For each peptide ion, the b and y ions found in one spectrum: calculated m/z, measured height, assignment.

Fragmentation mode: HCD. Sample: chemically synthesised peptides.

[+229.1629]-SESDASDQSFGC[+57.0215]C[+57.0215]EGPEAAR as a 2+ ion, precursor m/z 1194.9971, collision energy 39
* 175.119	30 "y1"
* 246.156	6 "y2"
* 317.193	45 "y3"
* 446.236	39 "y4"
* 533.277	12 "b3"
* 543.289	11 "y5"
* 600.310	66 "y6"
* 648.304	100 "b4"
* 719.341	18 "b5"
* 729.353	7 "y7"
* 806.373	14 "b6"
* 889.383	7 "y8"
* 921.400	58 "b7"
* 1049.458	17 "b8"
* 1106.435	15 "y10"
* 1136.490	11 "b9"
* 1253.504	7 "y11"
* 1283.559	5 "b10"
* 1340.536	11 "y12"
* 1468.594	21 "y13"
* 1500.611	1 "b12"
* 1583.621	2 "y14"
* 1670.653	1 "y15"
* 1741.690	8 "y16"

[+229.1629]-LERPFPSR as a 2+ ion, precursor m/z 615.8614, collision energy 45
* 175.119	100 "y1"
* 262.151	4 "y2"
* 343.254	51 "b1"
* 359.204	29 "y3"
* 363.229	2 "b4^2+"
* 380.217	5 "y6^2+"
* 436.763	4 "b5^2+"
* 472.297	50 "b2"
* 485.290	1 "b6^2+"
* 506.272	8 "y4"
* 528.806	7 "b7^2+"
* 603.325	57 "y5"
* 628.398	8 "b3"
* 759.426	3 "y6"
* 888.469	1 "y7"
* 969.572	2 "b6"

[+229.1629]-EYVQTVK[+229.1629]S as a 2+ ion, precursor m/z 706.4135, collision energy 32
* 359.213	63 "b1"
* 463.308	46 "y2"
* 522.276	59 "b2"
* 562.376	20 "y3"
* 621.345	55 "b3"
* 653.892	100 "b7^2+"
* 663.424	55 "y4"
* 749.403	44 "b4"
* 791.482	53 "y5"
* 850.451	37 "b5"
* 890.551	42 "y6"
* 949.519	36 "b6"
* 1053.614	49 "y7"

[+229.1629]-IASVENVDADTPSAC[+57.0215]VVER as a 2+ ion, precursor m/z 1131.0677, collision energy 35
* 175.119	25 "y1"
* 304.162	4 "y2"
* 343.254	48 "b1"
* 403.230	4 "y3"
* 414.291	36 "b2"
* 501.323	43 "b3"
* 600.392	21 "b4"
* 662.329	6 "y5"
* 729.434	33 "b5"
* 733.366	4 "y6"
* 820.398	3 "y7"
* 843.477	32 "b6"
* 917.451	29 "y8"
* 942.546	17 "b7"
* 1018.499	100 "y9"
* 1057.573	34 "b8"
* 1128.610	9 "b9"
* 1133.526	8 "y10"
* 1204.563	54 "y11"
* 1243.637	35 "b10"
* 1319.590	25 "y12"
* 1344.684	15 "b11"
* 1418.658	8 "y13"
* 1532.701	19 "y14"
* 1599.806	2 "b14"
* 1661.744	20 "y15"
* 1759.837	2 "b15"
* 1760.812	8 "y16"
* 1847.844	13 "y17"
* 1918.881	17 "y18"

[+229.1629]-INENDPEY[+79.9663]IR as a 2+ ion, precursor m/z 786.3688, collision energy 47
* 175.119	100 "y1"
* 288.203	15 "y2"
* 343.254	42 "b1"
* 457.297	25 "b2"
* 531.233	21 "y3"
* 586.340	15 "b3"
* 700.383	10 "b4"
* 757.328	79 "y5"
* 815.410	33 "b5"
* 1041.505	3 "b7"

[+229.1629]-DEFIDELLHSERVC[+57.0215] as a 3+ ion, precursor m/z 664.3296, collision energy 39
* 179.048	21 "y1"
* 278.117	7 "y2"
* 345.197	25 "b1"
* 394.179	45 "y6^2+"
* 434.218	18 "y3"
* 450.721	4 "y7^2+"
* 474.240	62 "b2"
* 507.263	1 "y8^2+"
* 563.261	16 "y4"
* 621.308	94 "b3"
* 650.293	91 "y5"
* 734.392	28 "b4"
* 787.352	68 "y6"
* 849.419	100 "b5"
* 900.436	23 "y7"
* 978.462	70 "b6"
* 1013.520	5 "y8"
* 1091.546	17 "b7"
* 1142.562	3 "y9"
* 1204.630	4 "b8"
* 1257.589	4 "y10"

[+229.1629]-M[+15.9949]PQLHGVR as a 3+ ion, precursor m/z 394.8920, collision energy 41
* 175.119	76 "y1"
* 234.638	46 "y4^2+"
* 274.187	9 "y2"
* 291.180	2 "y5^2+"
* 331.209	100 "y3"
* 377.206	74 "b1"
* 403.735	2 "y7^2+"
* 468.268	72 "y4"
* 474.258	2 "b2"
* 581.352	27 "y5"
* 602.317	7 "b3"
* 709.410	6 "y6"
* 806.463	4 "y7"

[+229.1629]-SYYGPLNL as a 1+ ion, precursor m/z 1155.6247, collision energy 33
* 246.145	12 "y2"
* 317.202	61 "b1"
* 456.282	11 "y4"
* 480.266	100 "b2"
* 513.303	7 "y5"
* 643.329	73 "b3"
* 700.350	61 "b4"
* 797.403	6 "b5"
* 910.487	11 "b6"
* 1024.530	6 "b7"

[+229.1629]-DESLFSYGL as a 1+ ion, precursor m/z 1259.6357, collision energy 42
* 189.123	1 "y2"
* 345.197	69 "b1"
* 474.240	84 "b2"
* 561.272	100 "b3"
* 674.356	29 "b4"
* 821.424	8 "b5"
* 908.456	2 "b6"

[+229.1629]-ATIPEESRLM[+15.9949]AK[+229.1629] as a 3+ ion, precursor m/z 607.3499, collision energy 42
* 301.207	36 "b1"
* 376.276	31 "y1"
* 402.255	81 "b2"
* 447.313	42 "y2"
* 475.786	8 "y6^2+"
* 515.339	100 "b3"
* 540.308	3 "y7^2+"
* 557.309	20 "b8^2+"
* 594.348	6 "y3"
* 613.851	2 "b9^2+"
* 653.355	4 "y9^2+"
* 707.432	3 "y4"
* 741.434	26 "b5"
* 870.477	16 "b6"
* 957.509	5 "b7"
* 1305.703	2 "y9"
* 1444.767	7 "b11"